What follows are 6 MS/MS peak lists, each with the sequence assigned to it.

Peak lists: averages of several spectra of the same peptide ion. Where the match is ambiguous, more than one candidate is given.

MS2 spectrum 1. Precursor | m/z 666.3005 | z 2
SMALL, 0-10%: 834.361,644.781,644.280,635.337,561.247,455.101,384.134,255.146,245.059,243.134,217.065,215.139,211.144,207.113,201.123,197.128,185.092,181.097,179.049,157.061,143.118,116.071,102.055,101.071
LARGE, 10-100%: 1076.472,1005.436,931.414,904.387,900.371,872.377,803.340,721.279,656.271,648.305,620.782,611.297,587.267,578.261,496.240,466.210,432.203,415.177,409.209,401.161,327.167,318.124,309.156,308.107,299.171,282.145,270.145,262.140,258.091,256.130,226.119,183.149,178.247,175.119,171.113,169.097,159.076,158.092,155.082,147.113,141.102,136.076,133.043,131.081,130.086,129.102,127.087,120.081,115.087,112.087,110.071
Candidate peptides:
1. TGPATTFC[+57.0215]SFDK: 99%
PTMs: carbamidomethylation on C8
Source protein: Keratin-associated protein 3-1 (KRTAP3-1, Q9BYR8)
Stretches of unproven order: T1-G2
Peaks accounted for: 1005.436 = y8; 904.387 = y7; 803.340 = y6; 1076.472 = y9; 129.102 = y1-H2O; 656.271 = y5; 578.261 = y10-H2O++; 256.130 = b3; 496.240 = y4; 133.043 = immonium C(cam); 147.113 = y1; 120.081 = immonium F; 262.140 = y2; 587.267 = y10++; 130.086 = y1-NH3; 226.119 = GPA internal; 409.209 = y3; 270.145 = PAT internal; 309.156 = b4-H2O; 327.167 = b4; 299.171 = a4; 159.076 = b2; 131.081 = a2

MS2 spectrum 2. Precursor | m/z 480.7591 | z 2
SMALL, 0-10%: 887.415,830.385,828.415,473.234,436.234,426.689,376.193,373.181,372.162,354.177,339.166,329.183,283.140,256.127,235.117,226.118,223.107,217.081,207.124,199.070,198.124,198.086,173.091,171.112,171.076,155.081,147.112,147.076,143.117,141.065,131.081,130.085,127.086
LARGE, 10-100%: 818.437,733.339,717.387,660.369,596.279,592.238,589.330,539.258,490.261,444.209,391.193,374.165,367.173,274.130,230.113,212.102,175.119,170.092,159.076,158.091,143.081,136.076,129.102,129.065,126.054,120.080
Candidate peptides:
1. AATGAVVSER: 99%
PTMs: none
Source protein: Serpin B12 (SERPINB12, Q96P63)
Stretches of unproven order: S8-E9
Peaks accounted for: 490.261 = y4; 589.330 = y5; 717.387 = y7; 175.119 = y1; 818.437 = y8; 660.369 = y6; 391.193 = y3; 143.081 = b2; 230.113 = ATG internal; 159.076 = TG internal; 158.091 = y1-NH3; 212.102 = ATG-H2O internal; 374.165 = y3-NH3; 129.065 = GA internal; 199.070 = SE-H2O internal; 436.234 = y9-H2O++; 217.081 = SE internal; 173.091 = AT internal; 283.140 = b4-H2O; 354.177 = b5-H2O; 226.118 = b3-H2O; 141.065 = TG-H2O internal; 131.081 = TG-CO internal; 473.234 = y4-NH3; 171.112 = AV internal; 329.183 = TGAV internal; 373.181 = y3-H2O; 143.117 = AV-CO internal; 155.081 = AT-H2O internal

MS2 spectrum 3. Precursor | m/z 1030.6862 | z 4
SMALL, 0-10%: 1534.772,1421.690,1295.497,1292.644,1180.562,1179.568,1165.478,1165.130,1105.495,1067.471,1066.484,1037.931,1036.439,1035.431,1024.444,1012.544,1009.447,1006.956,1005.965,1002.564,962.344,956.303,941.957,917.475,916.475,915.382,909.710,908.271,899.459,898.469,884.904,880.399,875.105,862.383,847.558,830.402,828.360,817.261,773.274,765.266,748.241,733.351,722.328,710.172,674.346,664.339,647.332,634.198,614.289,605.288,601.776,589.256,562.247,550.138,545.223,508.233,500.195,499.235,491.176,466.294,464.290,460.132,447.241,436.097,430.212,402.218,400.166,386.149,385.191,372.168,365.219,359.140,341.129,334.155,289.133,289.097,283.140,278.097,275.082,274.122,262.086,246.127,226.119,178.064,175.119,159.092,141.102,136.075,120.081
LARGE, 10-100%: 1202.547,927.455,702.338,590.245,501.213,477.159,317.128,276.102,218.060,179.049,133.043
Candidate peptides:
1. C[+57.0215]GVC[+57.0215]LPSTC[+57.0215]PHTVWLLEPTC[+57.0215]C[+57.0215]DNC[+57.0215]PPPC[+57.0215]HIPQPC[+57.0215]: 90%
PTMs: carbamidomethylation on C1, carbamidomethylation on C4, carbamidomethylation on C9, carbamidomethylation on C20, carbamidomethylation on C21, carbamidomethylation on C24, carbamidomethylation on C28 and carbamidomethylation on C34
Source protein: Keratin-associated protein 3-3 (KRTAP3-3, Q9BYR6)
Stretches of unproven order: C1-G2, P6-W14, L16-E17, P18-C24, P26-I30, P31-Q32
Peaks accounted for: 276.102 = y2; 317.128 = b3; 702.338 = PPPC[+57.0215]HI internal; 1202.547 = y10; 179.049 = y1; 590.245 = b5; 133.043 = a1; 477.159 = b4; 218.060 = b2; 501.213 = y4; 562.247 = a5; 601.776 = y10++; 605.288 = PPC[+57.0215]HI internal; 289.133 = a3; 386.149 = y3-H2O; 1105.495 = y9; 226.119 = PQ internal; 246.127 = C[+57.0215]L-CO internal; 589.256 = PPPC[+57.0215]H internal; 884.904 = b15++; 634.198 = PTC[+57.0215]C[+57.0215]D internal; 748.241 = PTC[+57.0215]C[+57.0215]DN internal; 1005.965 = b17++; 341.129 = TC[+57.0215]P-H2O internal; 430.212 = GVC[+57.0215]L internal; 550.138 = C[+57.0215]C[+57.0215]DN internal; 274.122 = C[+57.0215]L internal; 508.233 = PC[+57.0215]HI internal; 828.360 = b14++; 436.097 = C[+57.0215]C[+57.0215]D internal; 159.092 = immonium W; 733.351 = PC[+57.0215]HIPQ internal; 359.140 = TC[+57.0215]P internal; 275.082 = NC[+57.0215] internal; 262.086 = TC[+57.0215] internal

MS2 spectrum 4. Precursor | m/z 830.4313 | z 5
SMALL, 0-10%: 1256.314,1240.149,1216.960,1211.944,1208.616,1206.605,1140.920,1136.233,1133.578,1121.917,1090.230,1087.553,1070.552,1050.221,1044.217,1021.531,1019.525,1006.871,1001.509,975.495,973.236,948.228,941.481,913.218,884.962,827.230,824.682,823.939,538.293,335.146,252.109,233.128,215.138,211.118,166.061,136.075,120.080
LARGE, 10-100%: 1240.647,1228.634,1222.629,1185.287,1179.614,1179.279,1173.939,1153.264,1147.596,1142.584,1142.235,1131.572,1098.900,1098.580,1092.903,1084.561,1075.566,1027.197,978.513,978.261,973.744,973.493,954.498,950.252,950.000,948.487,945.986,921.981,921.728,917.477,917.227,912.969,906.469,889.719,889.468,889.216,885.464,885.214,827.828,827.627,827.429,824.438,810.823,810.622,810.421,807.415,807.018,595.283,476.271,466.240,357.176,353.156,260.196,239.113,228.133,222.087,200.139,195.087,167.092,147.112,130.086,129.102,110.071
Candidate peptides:
1. THNLEPYFESFINNLRRRVDQLKSDQSRLDSELK: 90%
PTMs: none
Source protein: Keratin, type II cytoskeletal 1 (KRT1, P04264)
Stretches of unproven order: T1-H2, P6-Y7, F8-D20, Q21-D25, Q26-D30, S31-E32
Peaks accounted for: 239.113 = b2; 1185.287 = y29+++; 353.156 = b3; 1098.900 = y27+++ isotope; 260.196 = y2; 147.112 = y1; 595.283 = b5; 466.240 = b4; 921.981 = y16-H2O++; 129.102 = y1-H2O; 476.271 = y4; 110.071 = immonium H; 357.176 = NLE internal; 1075.566 = y9; 1098.580 = y27+++; 824.438 = y14++ isotope; 130.086 = y1-NH3; 211.118 = a2; 538.293 = y9++; 120.080 = immonium F; 823.939 = y14++; 335.146 = b3-H2O; 136.075 = immonium Y

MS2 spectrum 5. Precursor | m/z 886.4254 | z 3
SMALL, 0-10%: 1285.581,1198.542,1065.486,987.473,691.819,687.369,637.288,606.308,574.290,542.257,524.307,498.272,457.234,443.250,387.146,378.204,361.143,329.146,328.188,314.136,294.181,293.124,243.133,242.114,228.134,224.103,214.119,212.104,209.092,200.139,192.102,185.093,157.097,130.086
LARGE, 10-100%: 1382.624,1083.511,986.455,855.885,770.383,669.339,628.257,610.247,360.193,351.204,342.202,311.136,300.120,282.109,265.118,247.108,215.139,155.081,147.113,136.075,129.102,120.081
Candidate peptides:
1. YTLLDVLEPGSSPSDPTDTGNFGFK: 99%
PTMs: none
Source protein: Gasdermin-A (GSDMA, Q96QA5)
Stretches of unproven order: Y1-T2, L4-D5, V6-E8, P9-S12, T17-D18, G20-N21
Peaks accounted for: 1083.511 = y10; 770.383 = y7; 120.081 = immonium F; 300.120 = PSD internal; 136.075 = immonium Y; 360.193 = b3-H2O; 155.081 = PG internal; 855.885 = y17++; 986.455 = y9; 1382.624 = y13; 669.339 = y6; 247.108 = b2-H2O; 147.113 = y1; 282.109 = PSD-H2O internal; 215.139 = TL internal; 351.204 = y3; 342.202 = LLD internal; 129.102 = y1-H2O; 265.118 = b2; 242.114 = PGS internal; 606.308 = b5; 185.093 = SP internal; 1065.486 = y10-H2O; 542.257 = y10++; 329.146 = PGSS internal; 498.272 = y4; 157.097 = SP-CO internal; 224.103 = PGS-H2O internal; 328.188 = LDV internal; 243.133 = LE internal; 691.819 = y13++; 443.250 = TLLD internal; 687.369 = b6-H2O; 1285.581 = y12; 314.136 = DPT internal; 987.473 = y9 isotope; 1198.542 = y11; 294.181 = y2; 130.086 = y1-NH3; 387.146 = SPSD internal; 457.234 = DVLE internal; 378.204 = b3

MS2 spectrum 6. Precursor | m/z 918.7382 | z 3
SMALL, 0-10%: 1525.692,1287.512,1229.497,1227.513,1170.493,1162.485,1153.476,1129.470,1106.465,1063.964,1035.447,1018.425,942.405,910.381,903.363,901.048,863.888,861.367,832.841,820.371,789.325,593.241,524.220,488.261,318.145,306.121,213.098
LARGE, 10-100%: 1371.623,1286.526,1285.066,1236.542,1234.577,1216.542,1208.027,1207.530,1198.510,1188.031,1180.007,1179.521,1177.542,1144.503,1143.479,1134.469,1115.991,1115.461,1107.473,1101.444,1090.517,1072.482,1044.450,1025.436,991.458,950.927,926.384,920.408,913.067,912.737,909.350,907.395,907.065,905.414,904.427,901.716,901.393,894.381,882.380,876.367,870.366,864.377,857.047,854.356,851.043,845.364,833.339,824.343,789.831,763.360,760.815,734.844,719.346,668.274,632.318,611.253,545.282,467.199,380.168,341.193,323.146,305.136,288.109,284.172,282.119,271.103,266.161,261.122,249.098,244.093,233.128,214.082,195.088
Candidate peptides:
1. GQHGSGSGWSSSNGPHGSVSGQSSGFGHK: 99%
PTMs: none
Source protein: Hornerin (HRNR, Q86YZ3)
Stretches of unproven order: G1-Q2, G21-Q22, H28-K29
Peaks accounted for: 857.047 = y27+++; 1216.542 = y26++; 305.136 = b3-H2O; 1234.577 = y13; 323.146 = b3; 195.088 = HG internal; 913.067 = precursor-NH3+++; 991.458 = y10; 1208.027 = y26-NH3++; 1144.503 = y24++; 380.168 = b4; 1188.031 = y25++; 912.737 = precursor-H2O+++; 341.193 = y3; 950.927 = y20++; 1072.482 = y22++; 1207.530 = b26++; 904.427 = y9; 1177.542 = y12; 467.199 = b5; 284.172 = y2; 719.346 = y7; 1198.510 = b26-H2O++; 1179.521 = y25-NH3++; 1090.517 = y11; 1286.526 = b14; 282.119 = HGS internal; 668.274 = b8; 763.360 = y16++; 854.356 = b9; 1285.066 = y27++; 882.380 = b19++; 611.253 = b7; 632.318 = y6; 545.282 = y5; 1115.461 = b12; 760.815 = b16++; 1180.007 = y25-NH3++ isotope; 1115.991 = y23++; 266.161 = y2-H2O; 833.339 = b18++ isotope; 1371.623 = y14; 824.343 = b18-NH3++; 734.844 = y15++; 789.831 = b17++ isotope; 1107.473 = y23-NH3++; 1018.425 = b22++; 942.405 = y20-NH3++; 1525.692 = y16; 524.220 = b6; 832.841 = b18++; 1035.447 = y21-NH3++; 789.325 = b17++; 820.371 = y17++; 1063.964 = y22-NH3++; 1227.513 = b27-NH3++; 1229.497 = b13; 488.261 = y4; 863.888 = y18++; 593.241 = b7-H2O; 1287.512 = b14 isotope

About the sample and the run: Sample: Homo sapiens. The fragmentation method was HCD.